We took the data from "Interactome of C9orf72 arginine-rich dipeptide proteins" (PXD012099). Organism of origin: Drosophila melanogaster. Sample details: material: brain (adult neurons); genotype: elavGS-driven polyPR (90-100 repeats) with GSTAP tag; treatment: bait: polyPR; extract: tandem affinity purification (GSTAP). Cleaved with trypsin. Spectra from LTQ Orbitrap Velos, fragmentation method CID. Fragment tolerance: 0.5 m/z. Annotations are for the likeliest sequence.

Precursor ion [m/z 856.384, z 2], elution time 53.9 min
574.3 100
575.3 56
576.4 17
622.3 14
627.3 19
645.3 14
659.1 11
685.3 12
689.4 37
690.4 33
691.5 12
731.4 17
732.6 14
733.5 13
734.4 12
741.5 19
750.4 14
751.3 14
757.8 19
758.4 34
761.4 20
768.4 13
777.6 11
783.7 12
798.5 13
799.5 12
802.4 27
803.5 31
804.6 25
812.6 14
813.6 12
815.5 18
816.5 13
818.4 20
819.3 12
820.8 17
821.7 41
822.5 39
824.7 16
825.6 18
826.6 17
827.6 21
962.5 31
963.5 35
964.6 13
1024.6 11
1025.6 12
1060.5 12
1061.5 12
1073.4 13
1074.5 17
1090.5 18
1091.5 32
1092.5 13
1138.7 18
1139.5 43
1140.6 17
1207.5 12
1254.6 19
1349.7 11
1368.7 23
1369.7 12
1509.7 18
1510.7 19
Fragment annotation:
y5	574.3
b5	622.3
y10++	627.3
y6	689.4
b6	750.4
y7	802.4
y8	962.5
y9	1090.5
Assignment: AC(cam)INYQC(cam)IDPC(cam)IGK
Confidence in the match: firm
Modified residues: carbamidomethylation on C2, carbamidomethylation on C7 and carbamidomethylation on C11
Elemental formula: C71H114N20O23S3
Matched intensity: 20%
Bonds covered: 6 of 13
Protein match: Asperous, isoform A (aspr, Q9W5X1)
Residues: 386-399
Precursor neutral mass: 1710.753 Da
Residues whose order the peaks leave open: A1-N4, P10-K14